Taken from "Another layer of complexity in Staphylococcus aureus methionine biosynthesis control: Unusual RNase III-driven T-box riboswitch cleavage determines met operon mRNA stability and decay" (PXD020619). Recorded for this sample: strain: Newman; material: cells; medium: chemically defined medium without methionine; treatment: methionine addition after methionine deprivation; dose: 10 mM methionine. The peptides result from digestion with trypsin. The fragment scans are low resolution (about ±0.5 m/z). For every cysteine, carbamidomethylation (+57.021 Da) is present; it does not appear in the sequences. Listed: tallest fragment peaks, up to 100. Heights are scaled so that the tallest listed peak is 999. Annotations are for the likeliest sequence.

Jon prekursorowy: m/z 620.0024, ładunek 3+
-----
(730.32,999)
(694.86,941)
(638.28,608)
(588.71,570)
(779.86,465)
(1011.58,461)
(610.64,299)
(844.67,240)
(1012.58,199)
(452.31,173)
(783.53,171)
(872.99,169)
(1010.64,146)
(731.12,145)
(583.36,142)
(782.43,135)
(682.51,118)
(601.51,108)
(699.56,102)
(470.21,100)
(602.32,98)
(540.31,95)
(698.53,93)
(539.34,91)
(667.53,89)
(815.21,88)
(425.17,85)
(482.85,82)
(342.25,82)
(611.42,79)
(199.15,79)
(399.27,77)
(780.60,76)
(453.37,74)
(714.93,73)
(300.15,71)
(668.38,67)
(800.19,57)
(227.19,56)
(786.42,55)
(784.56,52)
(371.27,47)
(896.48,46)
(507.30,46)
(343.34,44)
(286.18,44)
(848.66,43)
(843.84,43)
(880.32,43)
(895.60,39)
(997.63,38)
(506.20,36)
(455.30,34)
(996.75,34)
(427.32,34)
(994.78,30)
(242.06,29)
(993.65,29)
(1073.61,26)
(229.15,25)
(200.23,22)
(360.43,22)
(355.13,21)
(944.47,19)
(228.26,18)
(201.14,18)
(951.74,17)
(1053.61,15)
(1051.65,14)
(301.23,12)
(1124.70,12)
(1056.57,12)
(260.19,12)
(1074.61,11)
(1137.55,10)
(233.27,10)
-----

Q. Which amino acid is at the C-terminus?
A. Arginine (R)

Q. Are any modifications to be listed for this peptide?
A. Yes. Mods: a heavy SILAC label on R16 and a heavy SILAC label on R17.

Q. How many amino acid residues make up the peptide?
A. Residue count: 17.

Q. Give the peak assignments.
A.
ion	m/z
y8 2+	482.85
y10 2+ +PD	588.71
y11 2+ +V	638.28
y12 2+ +L	694.86
y13 2+ +A	730.32
y14 2+ +V	779.86
y15 2+ +E	844.67
y16 2+ +G	872.99
b3 +LGE	300.15
b4 +V	399.27
b5 +A	470.21
b6 +L	583.36
b7 +V	682.51
b5-H2O	452.31
a4	371.27

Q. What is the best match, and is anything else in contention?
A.
1. LGEVALVPDDSPISNR[Label:13C(6)15N(4)]R[Label:13C(6)15N(4)], probability 99%

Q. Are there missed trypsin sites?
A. No site was missed.

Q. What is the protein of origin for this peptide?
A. Aminopeptidase (CV021_00150, A0A7Z1SG16), residues 84 to 100.